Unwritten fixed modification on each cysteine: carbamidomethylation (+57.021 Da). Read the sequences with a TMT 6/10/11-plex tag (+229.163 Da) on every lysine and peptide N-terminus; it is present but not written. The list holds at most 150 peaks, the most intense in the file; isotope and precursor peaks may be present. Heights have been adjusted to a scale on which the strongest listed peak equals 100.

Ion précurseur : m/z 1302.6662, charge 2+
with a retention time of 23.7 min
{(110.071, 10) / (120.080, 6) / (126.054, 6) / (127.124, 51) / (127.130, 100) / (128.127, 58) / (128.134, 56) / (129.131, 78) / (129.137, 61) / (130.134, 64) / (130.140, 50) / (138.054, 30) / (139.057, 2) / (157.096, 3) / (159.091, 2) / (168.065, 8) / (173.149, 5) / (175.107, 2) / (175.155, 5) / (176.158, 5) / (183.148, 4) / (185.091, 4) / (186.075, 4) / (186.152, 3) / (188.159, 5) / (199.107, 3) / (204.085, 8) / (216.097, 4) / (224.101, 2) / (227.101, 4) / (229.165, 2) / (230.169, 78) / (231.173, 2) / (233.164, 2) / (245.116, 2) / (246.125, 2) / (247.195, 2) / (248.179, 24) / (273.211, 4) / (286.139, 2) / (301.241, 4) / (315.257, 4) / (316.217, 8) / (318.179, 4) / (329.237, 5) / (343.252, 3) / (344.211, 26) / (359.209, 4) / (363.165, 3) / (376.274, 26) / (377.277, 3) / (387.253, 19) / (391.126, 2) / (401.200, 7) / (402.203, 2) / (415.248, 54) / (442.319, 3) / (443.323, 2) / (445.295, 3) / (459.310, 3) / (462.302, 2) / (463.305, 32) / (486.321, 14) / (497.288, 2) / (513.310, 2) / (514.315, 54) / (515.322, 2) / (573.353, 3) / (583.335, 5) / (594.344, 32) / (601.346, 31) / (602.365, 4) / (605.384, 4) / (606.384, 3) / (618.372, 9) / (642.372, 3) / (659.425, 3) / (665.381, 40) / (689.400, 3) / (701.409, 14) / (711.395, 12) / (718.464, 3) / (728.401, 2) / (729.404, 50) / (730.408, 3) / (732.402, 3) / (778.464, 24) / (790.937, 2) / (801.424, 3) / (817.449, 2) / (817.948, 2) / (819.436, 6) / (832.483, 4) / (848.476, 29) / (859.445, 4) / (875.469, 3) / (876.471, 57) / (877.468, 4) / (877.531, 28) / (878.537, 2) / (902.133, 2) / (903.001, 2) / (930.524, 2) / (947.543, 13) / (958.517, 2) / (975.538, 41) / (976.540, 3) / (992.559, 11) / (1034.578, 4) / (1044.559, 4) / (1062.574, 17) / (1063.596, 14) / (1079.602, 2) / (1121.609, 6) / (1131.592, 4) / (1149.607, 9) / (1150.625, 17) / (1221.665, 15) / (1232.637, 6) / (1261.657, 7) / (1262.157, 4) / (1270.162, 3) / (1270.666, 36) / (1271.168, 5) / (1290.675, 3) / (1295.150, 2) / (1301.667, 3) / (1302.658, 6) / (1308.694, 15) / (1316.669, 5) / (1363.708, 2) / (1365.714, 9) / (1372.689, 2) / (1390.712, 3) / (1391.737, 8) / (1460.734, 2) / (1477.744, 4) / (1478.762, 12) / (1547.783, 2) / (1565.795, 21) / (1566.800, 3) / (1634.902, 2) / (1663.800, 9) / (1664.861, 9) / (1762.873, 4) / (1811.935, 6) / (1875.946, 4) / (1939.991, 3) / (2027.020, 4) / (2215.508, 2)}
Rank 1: NAVSQFVSSM(ox)SASADVLAMSK
Certainty: almost certain, 99%
Modifications: oxidation on M10
Molecular formula: C105[13C]8H188N26[15N]2O37S2
Monoisotopic mass: 2603.3341 Da
Error: -6.2 ppm
Explained intensity: 83%
Bond coverage: 20 of 20
Matched peaks:
- y1, 376.274
- y2, 463.305
- y3, 594.344
- y4, 665.381
- y5, 778.464
- y6, 877.531
- y7, 992.559
- y8, 1063.596
- y9, 1150.625
- y10, 1221.665
- y11, 1308.694
- b1, 344.211
- b2, 415.248
- b3, 514.315
- b4, 601.346
- b5, 729.404
- b6, 876.471
- b7, 975.538
- b8, 1062.574
- b9, 1149.607
- y2-18, 445.295
- y11-18, 1290.675
- y12-64, 1391.737
- y13-64, 1478.762
- y14-64, 1565.795
- y15-64, 1664.861
- y16-64, 1811.935
- y17-64, 1939.991
- y18-64, 2027.020
- b3-17, 497.288
- b4-18, 583.335
- b5-18, 711.395
- b6-17, 859.445
- b7-17, 958.517
- b8-18, 1044.559
- b9-18, 1131.592
- b10-64, 1232.637
- b12-64, 1390.712
- b13-64, 1477.744
- b15-64, 1663.800
- b16-64, 1762.873
- b17-64, 1875.946
- a1, 316.217
- a2, 387.253
- a3, 486.321
- a4, 573.353
- a5, 701.409
- a6, 848.476
- a7, 947.543
- a8, 1034.578
- a9, 1121.609
- p-64^2, 1270.666
- p^2, 1302.658
- internal-SQ, 216.097
- internal-ADV, 286.139
- internal-SQF, 363.165
- imm(F), 120.080
- cleaved tag, 230.169
- reporter ion, 127.124
- reporter ion, 127.130
- reporter ion, 128.127
- reporter ion, 128.134
- reporter ion, 129.131
- reporter ion, 129.137
- reporter ion, 130.134
- reporter ion, 130.140
- cleaved tag iso1, 231.173
- y1 iso1, 377.277
- b3 iso1, 515.322
- b5 iso1, 730.408
- b6 iso1, 877.468
- y6 iso1, 878.537
- b7 iso1, 976.540
- p-64^2 iso1, 1271.168
- y14-64 iso1, 1566.800

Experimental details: Digestion enzyme: trypsin. The data were collected using HCD fragmentation.